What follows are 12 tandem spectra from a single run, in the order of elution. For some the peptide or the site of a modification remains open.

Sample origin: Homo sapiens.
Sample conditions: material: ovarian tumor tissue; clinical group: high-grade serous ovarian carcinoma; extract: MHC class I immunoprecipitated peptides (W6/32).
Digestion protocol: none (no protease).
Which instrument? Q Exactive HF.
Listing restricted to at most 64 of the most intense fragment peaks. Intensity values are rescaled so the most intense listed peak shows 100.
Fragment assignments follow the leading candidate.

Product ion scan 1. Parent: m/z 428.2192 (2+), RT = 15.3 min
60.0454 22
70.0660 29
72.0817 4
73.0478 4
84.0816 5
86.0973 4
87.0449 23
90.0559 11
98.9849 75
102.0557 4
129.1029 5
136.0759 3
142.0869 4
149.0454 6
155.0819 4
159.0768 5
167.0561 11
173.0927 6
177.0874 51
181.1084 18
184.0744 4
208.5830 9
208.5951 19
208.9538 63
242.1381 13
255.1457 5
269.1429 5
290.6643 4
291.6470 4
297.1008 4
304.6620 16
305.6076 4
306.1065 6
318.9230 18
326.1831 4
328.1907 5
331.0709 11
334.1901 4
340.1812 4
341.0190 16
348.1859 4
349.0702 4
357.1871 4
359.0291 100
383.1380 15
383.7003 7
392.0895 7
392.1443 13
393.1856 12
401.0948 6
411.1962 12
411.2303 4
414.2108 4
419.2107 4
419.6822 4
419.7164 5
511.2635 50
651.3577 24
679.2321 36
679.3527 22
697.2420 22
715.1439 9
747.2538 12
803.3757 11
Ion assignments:
90.0559 → y1
177.0874 → y2
357.1871 → b3
414.2108 → b4
511.2635 → b5
304.6620 → b6^2
679.3527 → b7
340.1812 → b7^2
383.7003 → b8^2
159.0768 → y2-18
173.0927 → a2
651.3577 → a7
419.2107 → precursor-18^2
60.0454 → S immonium
70.0660 → P immonium
102.0557 → E immonium
Match: AERGPPASA
Estimated probability: 0.95
Explained intensity: 29%; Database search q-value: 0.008; From protein: von Willebrand factor A domain-containing protein 1 (VWA1, Q6PCB0); Protein positions: 22-30; Precursor neutral mass: 854.424 Da

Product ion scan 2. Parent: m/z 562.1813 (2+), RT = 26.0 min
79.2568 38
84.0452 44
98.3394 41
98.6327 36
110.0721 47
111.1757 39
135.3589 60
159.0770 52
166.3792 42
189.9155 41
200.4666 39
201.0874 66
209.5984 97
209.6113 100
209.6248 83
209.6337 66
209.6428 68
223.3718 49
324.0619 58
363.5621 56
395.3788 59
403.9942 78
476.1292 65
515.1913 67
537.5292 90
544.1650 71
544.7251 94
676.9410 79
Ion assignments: none made
Match: no peptide assigned
Precursor neutral mass: 1122.348 Da

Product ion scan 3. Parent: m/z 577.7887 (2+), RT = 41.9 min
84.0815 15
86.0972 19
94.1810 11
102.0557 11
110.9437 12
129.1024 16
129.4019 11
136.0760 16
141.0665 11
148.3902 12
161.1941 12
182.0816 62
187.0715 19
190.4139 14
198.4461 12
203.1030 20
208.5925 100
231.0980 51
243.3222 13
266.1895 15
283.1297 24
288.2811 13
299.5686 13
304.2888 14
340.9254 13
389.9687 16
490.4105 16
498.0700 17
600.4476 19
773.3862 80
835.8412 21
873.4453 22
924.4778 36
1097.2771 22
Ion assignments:
182.0816 → y1
283.1297 → y2
924.4778 → y8
231.0980 → b2
773.3862 → b7
203.1030 → a2
102.0557 → E immonium
136.0760 → Y immonium
Match: TEVSRAEVTY
Estimated probability: 0.90
Explained intensity: 39%; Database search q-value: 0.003; From protein: Mucin-16 (MUC16, Q8WXI7); Protein positions: 6106-6115; Precursor neutral mass: 1153.563 Da

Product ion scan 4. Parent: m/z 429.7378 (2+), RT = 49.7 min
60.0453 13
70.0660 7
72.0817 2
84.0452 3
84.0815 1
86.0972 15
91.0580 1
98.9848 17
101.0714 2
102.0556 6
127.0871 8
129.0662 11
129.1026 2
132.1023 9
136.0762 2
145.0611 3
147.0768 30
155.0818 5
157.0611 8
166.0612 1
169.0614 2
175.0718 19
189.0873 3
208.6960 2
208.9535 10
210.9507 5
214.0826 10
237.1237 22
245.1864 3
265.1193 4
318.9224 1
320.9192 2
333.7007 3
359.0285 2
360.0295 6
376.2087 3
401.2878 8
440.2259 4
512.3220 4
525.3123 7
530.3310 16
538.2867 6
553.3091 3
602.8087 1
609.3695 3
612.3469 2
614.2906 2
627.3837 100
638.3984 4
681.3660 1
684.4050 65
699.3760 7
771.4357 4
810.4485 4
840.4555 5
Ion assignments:
132.1023 → y1
245.1864 → y2
401.2878 → y3
530.3310 → y4
627.3837 → y5
684.4050 → y6
771.4357 → y7
175.0718 → b2
614.2906 → b6
512.3220 → y4-18
609.3695 → y5-18
333.7007 → y6-18^2
157.0611 → b2-18
214.0826 → b3-18
60.0453 → a1
147.0768 → a2
127.0871 → internal-GP-28
145.0611 → internal-SG
155.0818 → internal-GP
440.2259 → internal-GPER
70.0660 → P immonium
84.0452 → E-18 immonium
86.0972 → L/I immonium
102.0556 → E immonium
Match: SSGPERIL
Estimated probability: 0.99
Explained intensity: 71%; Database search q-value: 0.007; From protein: Heterogeneous nuclear ribonucleoprotein K (HNRNPK, P61978); Protein positions: 81-88; Precursor neutral mass: 857.461 Da

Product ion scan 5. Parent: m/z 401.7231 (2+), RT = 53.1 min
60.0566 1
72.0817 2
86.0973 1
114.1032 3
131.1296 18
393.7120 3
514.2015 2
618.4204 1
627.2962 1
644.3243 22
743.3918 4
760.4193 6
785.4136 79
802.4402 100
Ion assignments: none made
Match: unidentified
Precursor neutral mass: 801.432 Da

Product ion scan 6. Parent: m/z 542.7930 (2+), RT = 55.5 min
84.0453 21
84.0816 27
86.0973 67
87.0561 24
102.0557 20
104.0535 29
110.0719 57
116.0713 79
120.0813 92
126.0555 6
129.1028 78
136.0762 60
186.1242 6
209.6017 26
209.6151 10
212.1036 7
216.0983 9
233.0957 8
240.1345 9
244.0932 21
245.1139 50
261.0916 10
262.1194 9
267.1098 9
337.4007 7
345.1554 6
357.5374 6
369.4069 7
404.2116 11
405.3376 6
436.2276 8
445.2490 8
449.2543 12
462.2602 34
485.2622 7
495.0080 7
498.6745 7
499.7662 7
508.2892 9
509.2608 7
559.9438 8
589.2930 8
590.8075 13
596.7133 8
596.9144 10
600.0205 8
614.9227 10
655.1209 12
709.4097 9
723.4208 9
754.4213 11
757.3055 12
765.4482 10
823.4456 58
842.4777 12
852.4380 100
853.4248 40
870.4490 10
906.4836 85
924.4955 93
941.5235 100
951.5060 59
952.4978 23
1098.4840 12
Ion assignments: none made
Match: unknown
Precursor neutral mass: 1083.571 Da

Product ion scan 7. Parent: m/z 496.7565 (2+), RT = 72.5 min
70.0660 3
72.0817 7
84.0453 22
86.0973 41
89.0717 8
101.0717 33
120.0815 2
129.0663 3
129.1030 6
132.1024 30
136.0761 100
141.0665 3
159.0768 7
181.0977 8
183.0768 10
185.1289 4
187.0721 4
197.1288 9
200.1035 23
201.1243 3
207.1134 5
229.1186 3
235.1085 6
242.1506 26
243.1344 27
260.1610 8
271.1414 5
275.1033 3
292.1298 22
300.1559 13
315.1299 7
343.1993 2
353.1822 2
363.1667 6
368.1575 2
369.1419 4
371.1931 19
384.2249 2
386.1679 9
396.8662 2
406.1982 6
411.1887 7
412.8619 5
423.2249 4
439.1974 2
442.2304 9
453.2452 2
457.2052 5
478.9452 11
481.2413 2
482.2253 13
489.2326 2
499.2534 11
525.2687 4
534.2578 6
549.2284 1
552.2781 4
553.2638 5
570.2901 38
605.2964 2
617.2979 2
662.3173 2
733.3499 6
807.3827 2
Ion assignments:
132.1024 → y1
260.1610 → y2
423.2249 → y3
200.1035 → b2
271.1414 → b3
386.1679 → b4
499.2534 → b5
570.2901 → b6
733.3499 → b7
242.1506 → y2-18
243.1344 → y2-17
406.1982 → y3-17
183.0768 → b2-17
368.1575 → b4-18
369.1419 → b4-17
481.2413 → b5-18
482.2253 → b5-17
552.2781 → b6-18
553.2638 → b6-17
101.0717 → a1
159.0768 → internal-AD-28
185.1289 → internal-LA
187.0721 → internal-AD
201.1243 → internal-DL-28
207.1134 → internal-AY-28
229.1186 → internal-DL
235.1085 → internal-AY
292.1298 → internal-YQ
300.1559 → internal-ADL
363.1667 → internal-AYQ
371.1931 → internal-AADL
84.0453 → Q-17 immonium
86.0973 → L/I immonium
136.0761 → Y immonium
Match: QAADLAYQL
Estimated probability: 0.70
Other candidates: AQADLAYQL (0.25)
More than one peptide fits the precursor and some of the fragments.
Precursor neutral mass: 991.498 Da

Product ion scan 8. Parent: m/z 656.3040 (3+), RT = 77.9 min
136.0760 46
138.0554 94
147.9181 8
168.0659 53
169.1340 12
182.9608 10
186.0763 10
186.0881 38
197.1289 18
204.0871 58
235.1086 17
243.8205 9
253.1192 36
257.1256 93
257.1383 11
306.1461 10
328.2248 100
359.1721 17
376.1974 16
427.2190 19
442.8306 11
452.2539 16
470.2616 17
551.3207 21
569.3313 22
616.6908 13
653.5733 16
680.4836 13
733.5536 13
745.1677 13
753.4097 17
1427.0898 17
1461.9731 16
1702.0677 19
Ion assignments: none made
Match: no peptide assigned
Precursor neutral mass: 1965.890 Da

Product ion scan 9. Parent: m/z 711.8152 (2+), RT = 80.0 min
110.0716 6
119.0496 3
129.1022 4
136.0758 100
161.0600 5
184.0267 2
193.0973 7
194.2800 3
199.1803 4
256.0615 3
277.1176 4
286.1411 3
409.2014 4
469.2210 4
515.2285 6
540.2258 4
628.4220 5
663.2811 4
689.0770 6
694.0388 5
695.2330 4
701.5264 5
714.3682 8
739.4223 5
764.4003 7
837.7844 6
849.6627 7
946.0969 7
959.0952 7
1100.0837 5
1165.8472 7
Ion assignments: none made
Match: none found
Precursor neutral mass: 1421.616 Da

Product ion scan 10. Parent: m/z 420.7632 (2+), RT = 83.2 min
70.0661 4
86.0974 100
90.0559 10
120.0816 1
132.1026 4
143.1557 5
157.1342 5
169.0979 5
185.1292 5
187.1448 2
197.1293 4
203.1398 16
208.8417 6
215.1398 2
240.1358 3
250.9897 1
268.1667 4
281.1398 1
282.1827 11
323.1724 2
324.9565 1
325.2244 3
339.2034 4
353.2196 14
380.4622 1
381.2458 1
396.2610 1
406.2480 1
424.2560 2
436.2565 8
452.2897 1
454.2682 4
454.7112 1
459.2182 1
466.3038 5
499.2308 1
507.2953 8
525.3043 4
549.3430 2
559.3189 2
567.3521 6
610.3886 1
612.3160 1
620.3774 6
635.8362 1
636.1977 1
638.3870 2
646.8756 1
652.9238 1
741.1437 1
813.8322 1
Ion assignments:
132.1026 → y1
203.1398 → y2
169.0979 → b2
282.1827 → b3
353.2196 → b4
454.2682 → b5
525.3043 → b6
638.3870 → b7
185.1292 → y2-18
436.2565 → b5-18
507.2953 → b6-18
620.3774 → b7-18
325.2244 → a4
70.0661 → P immonium
86.0974 → L/I immonium
Match: PALATALAL
Estimated probability: 0.95
Explained intensity: 69%; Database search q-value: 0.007; From protein: Matrix-remodeling-associated protein 7 (MXRA7, P84157); Protein positions: 12-20; Precursor neutral mass: 839.512 Da

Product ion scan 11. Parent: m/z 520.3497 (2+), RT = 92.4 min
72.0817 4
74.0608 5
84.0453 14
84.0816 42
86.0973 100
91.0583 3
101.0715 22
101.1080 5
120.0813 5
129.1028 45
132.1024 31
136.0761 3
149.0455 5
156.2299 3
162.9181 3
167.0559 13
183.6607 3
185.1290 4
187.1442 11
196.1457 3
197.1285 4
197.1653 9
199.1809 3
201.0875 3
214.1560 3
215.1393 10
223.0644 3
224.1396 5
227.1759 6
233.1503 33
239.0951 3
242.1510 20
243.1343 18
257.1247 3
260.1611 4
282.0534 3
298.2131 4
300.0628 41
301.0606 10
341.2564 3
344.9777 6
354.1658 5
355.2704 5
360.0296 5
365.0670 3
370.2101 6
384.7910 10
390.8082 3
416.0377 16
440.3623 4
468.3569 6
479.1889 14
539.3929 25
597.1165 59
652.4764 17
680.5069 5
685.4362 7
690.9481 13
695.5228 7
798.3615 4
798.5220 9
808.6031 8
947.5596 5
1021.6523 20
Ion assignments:
132.1024 → y1
260.1611 → y2
355.2704 → b3
468.3569 → b4
539.3929 → b5
652.4764 → b6
242.1510 → y2-18
243.1343 → y2-17
370.2101 → y3-18
101.1080 → a1
440.3623 → a4
298.2131 → internal-ILA
84.0453 → Q-17 immonium
84.0816 → K-17 immonium
86.0973 → L/I immonium
101.0715 → Q immonium
Match: KIILAIQQL
Estimated probability: 0.99
Explained intensity: 42%; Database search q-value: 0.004; From protein: TPR and ankyrin repeat-containing protein 1 (TRANK1, O15050); Protein positions: 814-822; Precursor neutral mass: 1038.685 Da

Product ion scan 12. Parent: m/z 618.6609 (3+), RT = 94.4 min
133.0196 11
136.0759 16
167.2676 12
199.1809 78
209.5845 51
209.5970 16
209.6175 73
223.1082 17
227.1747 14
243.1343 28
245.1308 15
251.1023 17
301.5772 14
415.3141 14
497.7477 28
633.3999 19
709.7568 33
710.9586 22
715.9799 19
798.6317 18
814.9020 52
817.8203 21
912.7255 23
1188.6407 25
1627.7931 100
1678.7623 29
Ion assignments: none made
Match: no reliable match
Precursor neutral mass: 1852.961 Da